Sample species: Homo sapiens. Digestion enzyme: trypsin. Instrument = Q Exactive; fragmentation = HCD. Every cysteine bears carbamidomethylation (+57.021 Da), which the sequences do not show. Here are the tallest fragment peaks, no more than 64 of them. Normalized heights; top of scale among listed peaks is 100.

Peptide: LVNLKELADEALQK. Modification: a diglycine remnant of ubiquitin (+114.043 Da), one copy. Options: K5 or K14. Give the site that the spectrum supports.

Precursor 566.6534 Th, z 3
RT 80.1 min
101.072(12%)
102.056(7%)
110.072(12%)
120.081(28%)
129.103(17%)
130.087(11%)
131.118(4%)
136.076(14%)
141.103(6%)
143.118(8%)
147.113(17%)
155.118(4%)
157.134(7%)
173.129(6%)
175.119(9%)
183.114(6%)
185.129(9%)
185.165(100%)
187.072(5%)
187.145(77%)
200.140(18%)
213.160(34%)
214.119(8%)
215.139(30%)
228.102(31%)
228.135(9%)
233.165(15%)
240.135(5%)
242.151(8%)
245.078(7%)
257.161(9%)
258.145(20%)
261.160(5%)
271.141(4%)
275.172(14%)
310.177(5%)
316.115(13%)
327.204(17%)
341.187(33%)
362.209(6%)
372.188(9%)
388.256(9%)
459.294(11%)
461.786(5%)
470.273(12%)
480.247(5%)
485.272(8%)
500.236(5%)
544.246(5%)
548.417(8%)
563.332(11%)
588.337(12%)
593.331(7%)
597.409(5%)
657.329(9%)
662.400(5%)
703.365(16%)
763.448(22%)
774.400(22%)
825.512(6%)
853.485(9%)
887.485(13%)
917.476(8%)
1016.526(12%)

K5 bears the modification, and the peptide is LVNLK(gg)ELADEALQK. The observation of y_1 at 147.113, y_6 at 703.365 and y_7 at 774.400 is consistent with K5 and inconsistent with K14.

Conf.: 0.99
What each peak is:
a_2	185.165
b_2	213.160
y_7	774.400
y_2-NH3	258.145
y_1	147.113
b_3	327.204
y_1-H2O	129.103
y_6	703.365
y_2	275.172
int. ADE	316.115
y_8	887.485
immonium Q	101.072
int. NLK(gg)	470.273
y_9	1016.526
y_5	588.337
y_1-NH3	130.087
y_4	459.294
y_3	388.256
y_2-H2O	257.161
int. LK(gg)E	485.272
immonium E	102.056
b_3-NH3	310.177